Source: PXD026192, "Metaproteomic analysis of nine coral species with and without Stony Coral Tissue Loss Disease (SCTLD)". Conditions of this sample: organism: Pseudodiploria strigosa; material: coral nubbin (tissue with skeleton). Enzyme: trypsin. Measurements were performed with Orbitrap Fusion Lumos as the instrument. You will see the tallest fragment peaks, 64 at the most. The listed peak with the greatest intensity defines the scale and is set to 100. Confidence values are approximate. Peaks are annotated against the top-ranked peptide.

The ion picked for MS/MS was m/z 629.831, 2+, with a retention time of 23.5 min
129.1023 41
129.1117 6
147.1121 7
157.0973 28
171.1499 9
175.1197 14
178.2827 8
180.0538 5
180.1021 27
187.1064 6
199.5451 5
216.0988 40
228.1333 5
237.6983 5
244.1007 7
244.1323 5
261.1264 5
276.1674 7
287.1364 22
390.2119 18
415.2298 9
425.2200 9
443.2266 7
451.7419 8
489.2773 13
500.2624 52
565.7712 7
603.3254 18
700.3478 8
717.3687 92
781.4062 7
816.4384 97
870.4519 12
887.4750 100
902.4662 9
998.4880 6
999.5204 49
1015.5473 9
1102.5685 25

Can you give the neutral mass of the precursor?
A neutral mass of 1257.647 Da follows from (m/z − 1.00728) × 2.

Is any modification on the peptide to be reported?
Modifications to report: none.

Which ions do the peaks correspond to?
y(1) (175.12), y(6) (816.44), y(7) (887.48), y(8) (1015.55), y(9) (1102.57), b(2) (157.10), b(3) (244.13), b(5) (443.23), y(7)-NH3 (870.45), b(5)-H2O (425.22), a(2) (129.10), a(5) (415.23), internal-SQ (216.10), internal-SQA (287.14)

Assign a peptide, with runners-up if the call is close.
VGSQALDREQR - 0.98